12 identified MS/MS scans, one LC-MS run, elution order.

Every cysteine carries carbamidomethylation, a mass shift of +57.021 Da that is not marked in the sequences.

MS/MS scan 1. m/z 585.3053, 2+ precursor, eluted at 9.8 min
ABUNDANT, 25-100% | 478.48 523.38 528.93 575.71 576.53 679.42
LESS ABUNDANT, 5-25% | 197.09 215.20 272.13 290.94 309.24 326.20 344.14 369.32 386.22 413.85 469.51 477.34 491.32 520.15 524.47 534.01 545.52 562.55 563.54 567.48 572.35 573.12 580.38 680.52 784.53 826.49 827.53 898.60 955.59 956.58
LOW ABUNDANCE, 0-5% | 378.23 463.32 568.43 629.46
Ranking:
1. LTEFVGHNPR (99%)
Calculated mass: 1168.5989 Da
Source protein: Trans-sialidase (Tb09.211.4510, Q38D60)
Ion assignments: 272.13: y2; 386.22: y3; 523.38: y4; 580.38: y5; 290.94: y5^2; 679.42: y6; 826.49: y7; 413.85: y7^2; 955.59: y8; 478.48: y8^2; 528.93: y9^2; 215.20: b2; 344.14: b3; 491.32: b4; 784.53: b7; 898.60: b8; 369.32: y3-NH3; 469.51: y8-H2O^2; 197.09: b2-H2O; 326.20: b3-H2O; 572.35: b5-H2O; 629.46: b6-H2O; 463.32: a4; 576.53: prec-H2O^2; 524.47: y4 13C; 680.52: y6 13C; 827.53: y7 13C; 956.58: y8 13C

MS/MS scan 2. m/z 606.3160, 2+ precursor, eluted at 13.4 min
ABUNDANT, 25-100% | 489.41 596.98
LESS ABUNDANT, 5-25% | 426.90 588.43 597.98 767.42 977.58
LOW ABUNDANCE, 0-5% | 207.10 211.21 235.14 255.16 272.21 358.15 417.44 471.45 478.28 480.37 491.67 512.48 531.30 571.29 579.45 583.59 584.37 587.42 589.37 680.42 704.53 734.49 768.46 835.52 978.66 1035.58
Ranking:
1. AYPISTTTTTR (99%)
Calculated mass: 1210.6194 Da
Source protein: Uncharacterized protein (Tb05.1P6.750, Q57ZP8)
Ion assignments: 478.28: y4; 767.42: y7; 977.58: y9; 489.41: y9^2; 235.14: b2; 480.37: y9-H2O^2; 207.10: a2; 596.98: prec-H2O^2; 768.46: y7 13C; 978.66: y9 13C

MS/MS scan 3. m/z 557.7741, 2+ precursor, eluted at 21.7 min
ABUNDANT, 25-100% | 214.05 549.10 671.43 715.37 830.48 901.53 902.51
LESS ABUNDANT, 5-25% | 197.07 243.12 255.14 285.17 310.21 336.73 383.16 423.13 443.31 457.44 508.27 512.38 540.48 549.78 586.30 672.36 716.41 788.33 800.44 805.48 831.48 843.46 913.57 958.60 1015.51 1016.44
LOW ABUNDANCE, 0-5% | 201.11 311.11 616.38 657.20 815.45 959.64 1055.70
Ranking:
1. VNADEYIYK (99%)
Calculated mass: 1113.5342 Da
Source protein: Uncharacterized protein (Tb09.211.3000, Q38DK6)
Ion assignments: 310.21: y2; 423.13: y3; 586.30: y4; 715.37: y5; 830.48: y6; 901.53: y7; 1015.51: y8; 508.27: y8^2; 214.05: b2; 285.17: b3; 805.48: b7; 197.07: b2-NH3; 383.16: b4-NH3; 788.33: b7-NH3; 549.10: prec-H2O^2; 716.41: y5 13C; 831.48: y6 13C; 902.51: y7 13C; 1016.44: y8 13C

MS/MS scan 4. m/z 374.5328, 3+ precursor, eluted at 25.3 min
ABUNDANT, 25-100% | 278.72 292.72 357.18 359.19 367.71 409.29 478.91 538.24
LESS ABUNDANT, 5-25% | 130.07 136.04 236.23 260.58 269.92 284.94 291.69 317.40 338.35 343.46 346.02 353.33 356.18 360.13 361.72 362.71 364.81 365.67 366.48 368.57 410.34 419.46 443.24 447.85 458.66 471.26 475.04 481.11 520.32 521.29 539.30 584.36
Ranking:
1. RQWLESFR (90%)
Calculated mass: 1120.5778 Da
Source protein: Uncharacterized protein (Tb09.211.3000, Q38DK6)
Ion assignments: 409.29: y3; 538.24: y4; 269.92: y4^2; 419.46: y6^2; 471.26: b3; 236.23: b3^2; 584.36: b4; 292.72: b4^2; 357.18: b5^2; 443.24: a3; 410.34: y3 13C; 539.30: y4 13C

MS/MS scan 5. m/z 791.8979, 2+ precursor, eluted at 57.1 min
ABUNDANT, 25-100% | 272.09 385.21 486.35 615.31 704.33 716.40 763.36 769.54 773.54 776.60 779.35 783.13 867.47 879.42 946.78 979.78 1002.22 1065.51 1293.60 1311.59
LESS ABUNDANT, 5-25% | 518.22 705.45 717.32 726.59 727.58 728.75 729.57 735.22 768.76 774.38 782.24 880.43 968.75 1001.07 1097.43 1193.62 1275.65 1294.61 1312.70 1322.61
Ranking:
1. LFEQWYTETIPR (99%)
Calculated mass: 1581.7827 Da
Source protein: Exonuclease domain-containing protein (Tb03.5L5.80, Q580W2)
Ion assignments: 272.09: y2; 385.21: y3; 486.35: y4; 615.31: y5; 716.40: y6; 879.42: y7; 1065.51: y8; 1193.62: y9; 1322.61: y10; 518.22: b4; 704.33: b5; 867.47: b6; 1097.43: b8; 1311.59: b10; 1293.60: b10-H2O; 783.13: prec-H2O^2; 705.45: b5 13C; 717.32: y6 13C; 880.43: y7 13C; 1312.70: b10 13C

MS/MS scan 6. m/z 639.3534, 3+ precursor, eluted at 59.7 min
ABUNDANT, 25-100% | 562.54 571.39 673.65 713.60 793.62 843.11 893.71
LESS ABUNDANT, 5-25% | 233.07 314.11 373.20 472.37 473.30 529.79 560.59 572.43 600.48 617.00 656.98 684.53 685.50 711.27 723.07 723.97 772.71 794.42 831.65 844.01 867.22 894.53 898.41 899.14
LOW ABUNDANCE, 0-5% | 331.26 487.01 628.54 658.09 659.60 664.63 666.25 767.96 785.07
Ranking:
1. LTDRLEFDELLVVPTR (90%)
Calculated mass: 1915.0415 Da
Source protein: Pseudouridylate synthase RPUSD4, mitochondrial (Tb09.160.2000, Q38FJ3)
Ion assignments: 373.20: y3; 472.37: y4; 571.39: y5; 684.53: y6; 659.60: y11^2; 793.62: y13^2; 529.79: y13^3; 560.59: b9^2; 617.00: b10^2; 673.65: b11^2; 723.07: b12^2; 772.71: b13^2; 785.07: y13-H2O^2; 473.30: y4 13C; 572.43: y5 13C

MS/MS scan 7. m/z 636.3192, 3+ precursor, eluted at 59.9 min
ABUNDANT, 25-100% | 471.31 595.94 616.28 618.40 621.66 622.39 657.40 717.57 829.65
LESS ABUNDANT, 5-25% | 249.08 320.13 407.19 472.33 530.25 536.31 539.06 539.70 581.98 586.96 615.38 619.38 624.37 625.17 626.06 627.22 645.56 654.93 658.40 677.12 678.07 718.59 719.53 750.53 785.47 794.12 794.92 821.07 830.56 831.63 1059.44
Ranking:
1. EGDLRDEMMLVFPVQK (90%)
Calculated mass: 1905.9329 Da
Source protein: Small ribosomal subunit protein uS5 (Tb10.61.1960, Q388D3)
Ion assignments: 471.31: y4; 618.40: y5; 717.57: y6; 536.31: y13^3; 539.70: b9^2; 595.94: b10^2; 645.56: b11^2; 1059.44: b9-H2O; 586.96: b10-H2O^2; 472.33: y4 13C; 619.38: y5 13C; 718.59: y6 13C

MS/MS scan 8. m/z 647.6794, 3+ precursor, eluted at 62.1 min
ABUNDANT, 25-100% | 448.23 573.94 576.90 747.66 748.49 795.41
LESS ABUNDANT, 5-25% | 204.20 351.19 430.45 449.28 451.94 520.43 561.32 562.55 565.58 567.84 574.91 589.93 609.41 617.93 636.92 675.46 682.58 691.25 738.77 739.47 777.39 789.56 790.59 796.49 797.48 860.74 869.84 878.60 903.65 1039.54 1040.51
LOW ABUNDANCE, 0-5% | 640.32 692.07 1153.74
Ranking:
1. SVHGVDISPFINNLPFGK (90%)
Calculated mass: 1940.0156 Da
Source protein: Mitochondrial RNA binding complex 1 subunit (Tb03.30P12.70, Q57ZF2)
Ion assignments: 204.20: y2; 351.19: y3; 448.23: y4; 561.32: y5; 675.46: y6; 789.56: y7; 451.94: y8^2; 573.94: y10^2; 795.41: b8; 1039.54: b10; 520.43: b10^2; 576.90: b11^2; 691.25: b13^2; 747.66: b14^2; 869.84: b16^2; 777.39: b8-H2O; 567.84: b11-H2O^2; 738.77: b14-H2O^2 or b14-NH3^2; 449.28: y4 13C; 790.59: y7 13C; 796.49: b8 13C

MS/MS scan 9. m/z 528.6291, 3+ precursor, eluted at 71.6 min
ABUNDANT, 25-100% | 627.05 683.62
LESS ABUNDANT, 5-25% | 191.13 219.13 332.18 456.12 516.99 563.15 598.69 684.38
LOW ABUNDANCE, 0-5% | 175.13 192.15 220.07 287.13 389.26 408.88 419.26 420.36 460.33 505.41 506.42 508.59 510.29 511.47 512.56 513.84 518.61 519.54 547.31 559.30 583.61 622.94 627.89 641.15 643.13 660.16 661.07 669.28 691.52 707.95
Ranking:
1. AFLGAVLHDLQLMR (99%)
Calculated mass: 1582.8654 Da
Source protein: Uncharacterized protein (Tb05.45E22.350, Q57Z41)
Ion assignments: 175.13: y1; 419.26: y3; 547.31: y4; 627.05: y11^2; 683.62: y12^2; 219.13: b2; 332.18: b3; 460.33: b5; 519.54: b10^2; 510.29: b10-H2O^2; 191.13: a2

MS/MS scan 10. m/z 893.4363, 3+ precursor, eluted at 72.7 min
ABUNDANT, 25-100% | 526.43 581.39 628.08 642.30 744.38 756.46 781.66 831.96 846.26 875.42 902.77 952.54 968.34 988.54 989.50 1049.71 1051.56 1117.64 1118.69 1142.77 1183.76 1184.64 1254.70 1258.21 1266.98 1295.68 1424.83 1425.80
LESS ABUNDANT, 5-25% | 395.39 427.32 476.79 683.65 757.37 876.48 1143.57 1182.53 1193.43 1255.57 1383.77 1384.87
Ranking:
1. AAIRDDNPVVMLEHELMYGETFK (99%)
Calculated mass: 2677.2880 Da
Source protein: Pyruvate dehydrogenase E1 component subunit beta (Tb03.30P12.440, Q57ZD2)
Ion assignments: 581.39: y5; 744.38: y6; 875.42: y7; 988.54: y8; 1117.64: y9; 1254.70: y10; 628.08: y10^2; 1383.77: y11; 642.30: b6; 756.46: b7; 427.32: b8^2; 952.54: b9; 476.79: b9^2; 1051.56: b10; 526.43: b10^2; 1182.53: b11; 1295.68: b12; 1424.83: b13; 781.66: b14^2; 902.77: b16^2; 968.34: b17^2; 1049.71: b18^2; 1142.77: b20^2; 1193.43: b21^2; 1266.98: b22^2; 395.39: y3 or b4-NH3; 846.26: b15^2 or y21^3; 757.37: b7 13C; 876.48: y7 13C; 989.50: y8 13C; 1118.69: y9 13C; 1255.57: y10 13C; 1384.87: y11 13C; 1425.80: b13 13C

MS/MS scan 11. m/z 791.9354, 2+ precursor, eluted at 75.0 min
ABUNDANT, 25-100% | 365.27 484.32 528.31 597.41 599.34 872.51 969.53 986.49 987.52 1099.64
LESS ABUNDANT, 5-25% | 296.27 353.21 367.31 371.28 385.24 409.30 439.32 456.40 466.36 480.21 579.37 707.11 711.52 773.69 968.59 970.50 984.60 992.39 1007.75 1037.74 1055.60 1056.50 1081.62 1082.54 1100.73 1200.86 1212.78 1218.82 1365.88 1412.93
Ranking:
1. AVSLLLNSWAYFAK (99%)
Calculated mass: 1581.8555 Da
Source protein: RNA-editing substrate-binding complex 7 protein domain-containing protein (Tb11.01.0880, Q384B4)
Ion assignments: 365.27: y3; 528.31: y4; 599.34: y5; 872.51: y7; 986.49: y8; 1099.64: y9; 1212.78: y10; 1412.93: y12; 707.11: y12^2; 371.28: b4; 484.32: b5; 597.41: b6; 711.52: b7; 984.60: b9; 1055.60: b10; 1218.82: b11; 1365.88: b12; 968.59: y8-H2O; 969.53: y8-NH3; 1081.62: y9-H2O; 1082.54: y9-NH3; 353.21: b4-H2O; 466.36: b5-H2O; 579.37: b6-H2O; 456.40: a5; 970.50: y8-NH3 13C; 987.52: y8 13C; 1100.73: y9 13C

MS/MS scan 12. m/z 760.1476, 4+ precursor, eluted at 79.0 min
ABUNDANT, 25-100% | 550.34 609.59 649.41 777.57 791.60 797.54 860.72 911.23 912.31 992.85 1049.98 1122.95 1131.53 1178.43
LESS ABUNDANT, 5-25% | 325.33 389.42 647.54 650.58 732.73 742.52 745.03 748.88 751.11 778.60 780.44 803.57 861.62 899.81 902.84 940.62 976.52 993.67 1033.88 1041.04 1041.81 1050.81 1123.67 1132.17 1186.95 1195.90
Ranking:
1. HLADIVQYNYTNVVDYVDREVLLTGK (90%)
Calculated mass: 3036.5557 Da
Source protein: Large ribosomal subunit protein uL29m (Tb09.160.5240, Q38EM7)
Ion assignments: 860.72: y15^2; 911.23: y16^2; 992.85: y17^2; 1049.98: y18^2; 1131.53: y19^2; 550.34: b5; 649.41: b6; 325.33: b6^2; 777.57: b7; 389.42: b7^2; 940.62: b8; 609.59: b10^2; 742.52: y7-NH3; 745.03: y13-H2O^2; 803.57: y14^2 or b20^3; 650.58: b6 13C; 778.60: b7 13C

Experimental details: Organism: Trypanosoma brucei brucei TREU927. Conditions of this sample: strain: TREU927; material: affinity-purified mitoribosomal small subunit assembly intermediate. The protein sample was treated with trypsin for digestion. Run on LTQ Orbitrap Elite. Fragment masses are of low resolution, good to about 0.5 m/z.